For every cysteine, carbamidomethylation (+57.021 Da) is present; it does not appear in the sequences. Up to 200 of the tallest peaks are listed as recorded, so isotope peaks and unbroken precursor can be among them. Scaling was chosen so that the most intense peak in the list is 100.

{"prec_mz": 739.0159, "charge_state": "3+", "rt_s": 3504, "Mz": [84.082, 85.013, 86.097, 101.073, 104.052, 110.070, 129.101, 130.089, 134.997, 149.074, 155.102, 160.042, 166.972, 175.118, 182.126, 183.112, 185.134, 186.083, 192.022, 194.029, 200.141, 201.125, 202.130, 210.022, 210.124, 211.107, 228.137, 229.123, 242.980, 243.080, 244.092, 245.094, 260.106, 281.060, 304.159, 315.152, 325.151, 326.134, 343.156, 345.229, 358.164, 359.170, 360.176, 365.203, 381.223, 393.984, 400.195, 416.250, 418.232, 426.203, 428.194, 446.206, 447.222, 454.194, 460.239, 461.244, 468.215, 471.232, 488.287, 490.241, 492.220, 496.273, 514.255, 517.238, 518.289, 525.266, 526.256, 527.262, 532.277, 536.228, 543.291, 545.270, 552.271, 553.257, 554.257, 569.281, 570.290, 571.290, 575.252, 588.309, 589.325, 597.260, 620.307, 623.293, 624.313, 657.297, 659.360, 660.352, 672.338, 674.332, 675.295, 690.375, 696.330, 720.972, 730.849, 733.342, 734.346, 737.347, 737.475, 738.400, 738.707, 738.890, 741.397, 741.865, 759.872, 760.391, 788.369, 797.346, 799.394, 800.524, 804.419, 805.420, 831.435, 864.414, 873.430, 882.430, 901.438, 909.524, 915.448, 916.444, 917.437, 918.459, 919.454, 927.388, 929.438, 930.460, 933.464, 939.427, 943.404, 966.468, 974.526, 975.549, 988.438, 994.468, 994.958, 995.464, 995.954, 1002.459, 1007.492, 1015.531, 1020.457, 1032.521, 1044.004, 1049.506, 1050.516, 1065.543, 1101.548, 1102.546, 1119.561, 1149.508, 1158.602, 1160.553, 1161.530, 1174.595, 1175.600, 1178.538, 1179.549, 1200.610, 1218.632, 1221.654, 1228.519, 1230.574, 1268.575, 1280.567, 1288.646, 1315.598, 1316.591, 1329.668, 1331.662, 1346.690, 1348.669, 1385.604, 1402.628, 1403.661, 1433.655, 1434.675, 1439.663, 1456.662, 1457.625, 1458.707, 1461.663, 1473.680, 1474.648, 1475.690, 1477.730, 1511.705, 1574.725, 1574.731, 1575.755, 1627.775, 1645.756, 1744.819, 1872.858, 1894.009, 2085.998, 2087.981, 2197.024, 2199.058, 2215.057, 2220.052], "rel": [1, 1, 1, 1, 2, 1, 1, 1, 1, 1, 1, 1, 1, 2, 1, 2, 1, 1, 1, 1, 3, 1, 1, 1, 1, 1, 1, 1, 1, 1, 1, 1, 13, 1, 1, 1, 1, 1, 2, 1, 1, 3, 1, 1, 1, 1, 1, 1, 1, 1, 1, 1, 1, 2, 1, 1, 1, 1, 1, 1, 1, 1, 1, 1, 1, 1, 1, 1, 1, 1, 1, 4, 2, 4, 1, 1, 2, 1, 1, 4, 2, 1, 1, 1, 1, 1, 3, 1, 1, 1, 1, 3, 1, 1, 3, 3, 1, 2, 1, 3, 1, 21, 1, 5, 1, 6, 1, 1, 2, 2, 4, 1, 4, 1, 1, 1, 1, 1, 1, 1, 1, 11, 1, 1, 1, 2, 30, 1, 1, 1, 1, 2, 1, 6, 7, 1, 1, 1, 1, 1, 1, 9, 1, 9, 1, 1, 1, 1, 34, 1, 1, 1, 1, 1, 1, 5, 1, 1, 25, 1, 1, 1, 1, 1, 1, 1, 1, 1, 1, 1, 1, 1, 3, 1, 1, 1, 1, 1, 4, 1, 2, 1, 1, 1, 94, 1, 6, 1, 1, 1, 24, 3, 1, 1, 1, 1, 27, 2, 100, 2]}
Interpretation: QVDQVATASHEMSATAQDVAR (0.99)
Theoretical neutral mass: 2214.0335 Da | Intensity explained: 21% | Bond coverage: 18 of 20 | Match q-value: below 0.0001 | Order taken from the database: Q17-D18, V19-A20
Fragment assignments: 101.073 [a1]; 104.052 [immonium M]; 110.070 [immonium H]; 175.118 [y1]; 200.141 [a2]; 210.124 [b2-18]; 211.107 [b2-17]; 228.137 [b2]; 325.151 [b3-18]; 326.134 [b3-17]; 343.156 [b3]; 345.229 [y3]; 454.194 [b4-17]; 552.271 [b5-18]; 553.257 [b5-17]; 554.257 [b5-17 M+1]; 570.290 [b5]; 571.290 [b5 M+1]; 575.252 [b11-17^2+]; 588.309 [y5]; 659.360 [y6]; 696.330 [y20^3+]; 733.342 [parent-17^3+]; 737.347 [y14^2+]; 760.391 [y7]; 831.435 [y8]; 864.414 [y17-17^2+]; 882.430 [b9-18]; 901.438 [y9-17]; 918.459 [y9]; 927.388 [b18-17^2+]; 994.468 [y19^2+]; 1020.457 [b10-17]; 1044.004 [y20^2+]; 1049.506 [y10]; 1050.516 [y10 M+1]; 1149.508 [b11-17]; 1160.553 [y11-18]; 1161.530 [y11-17]; 1178.538 [y11]; 1179.549 [y11 M+1]; 1280.567 [b12-17]; 1315.598 [y12]; 1316.591 [y12 M+1]; 1385.604 [y13-17]; 1402.628 [y13]; 1456.662 [y14-17]; 1473.680 [y14]; 1574.725 [y15]; 1627.775 [y16-18]; 1645.756 [y16]; 1744.819 [y17]; 1872.858 [y18]

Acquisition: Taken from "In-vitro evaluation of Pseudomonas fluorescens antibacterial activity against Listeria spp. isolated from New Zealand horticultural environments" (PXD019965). The sample derives from Pseudomonas fluorescens. Sample conditions: material: cells; medium: BHI broth; time: 24 h growth; extract: whole-cell lysate, tryptic digest. Digestion of the proteins employed trypsin. Measured on TripleTOF 6600.